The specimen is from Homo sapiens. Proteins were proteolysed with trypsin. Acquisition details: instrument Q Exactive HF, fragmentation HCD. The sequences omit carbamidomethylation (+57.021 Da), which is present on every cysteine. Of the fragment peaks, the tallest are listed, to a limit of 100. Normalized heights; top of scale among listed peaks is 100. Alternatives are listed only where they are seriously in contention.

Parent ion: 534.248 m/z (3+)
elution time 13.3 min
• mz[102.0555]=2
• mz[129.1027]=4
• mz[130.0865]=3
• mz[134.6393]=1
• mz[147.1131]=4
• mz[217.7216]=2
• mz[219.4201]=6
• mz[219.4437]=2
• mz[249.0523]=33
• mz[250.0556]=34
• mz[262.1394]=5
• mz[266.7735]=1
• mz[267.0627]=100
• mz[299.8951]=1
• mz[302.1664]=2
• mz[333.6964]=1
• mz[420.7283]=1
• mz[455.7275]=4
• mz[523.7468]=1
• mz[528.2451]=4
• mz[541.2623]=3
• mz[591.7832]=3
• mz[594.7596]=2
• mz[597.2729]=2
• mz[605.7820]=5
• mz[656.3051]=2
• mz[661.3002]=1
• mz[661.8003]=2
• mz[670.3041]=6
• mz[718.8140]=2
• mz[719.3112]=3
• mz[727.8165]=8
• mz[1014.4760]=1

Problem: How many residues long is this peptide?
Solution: 13 amino acid residues.

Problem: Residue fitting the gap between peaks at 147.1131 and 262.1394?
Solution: The match is aspartate (D): gap 115.0263, residue mass 115.0269.

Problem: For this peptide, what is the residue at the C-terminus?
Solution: Lysine [K].

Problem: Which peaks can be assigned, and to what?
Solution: 147.1131 [y1 +K]; 262.1394 [y2 +D]; 594.7596 [y10++]; 333.6964 [b5++]; 455.7275 [b7++ +ED]; 541.2623 [b9++ +GN]; 605.7820 [b10++ +E]; 670.3041 [b11++ +E]; 727.8165 [b12++ +D]; 129.1027 [y1-H2O]; 130.0865 [y1-NH3]; 597.2729 [b10-NH3++]; 661.3002 [b11-H2O++]; 718.8140 [b12-H2O++]; 719.3112 [b12-NH3++]; 528.2451 [precursor-H2O+++]; 102.0555 [immonium E]; 661.8003 [b11-H2O++ 13C]

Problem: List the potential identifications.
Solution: QRQPREDGNEEDK
Match confidence: 99%
Could also be: -

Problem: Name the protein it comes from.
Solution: Y-box-binding protein 1 (YBX1, P67809), residues 252 to 264.

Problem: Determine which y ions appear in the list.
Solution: y1, y2 and y10.

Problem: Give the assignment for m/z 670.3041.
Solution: Peak m/z 670.3041 -> b11++: the first 11 residues (QRQPREDGNEE), charge 2+.

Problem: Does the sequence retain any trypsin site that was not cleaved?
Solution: The chain stayed uncut after R2 and R5, which makes 2.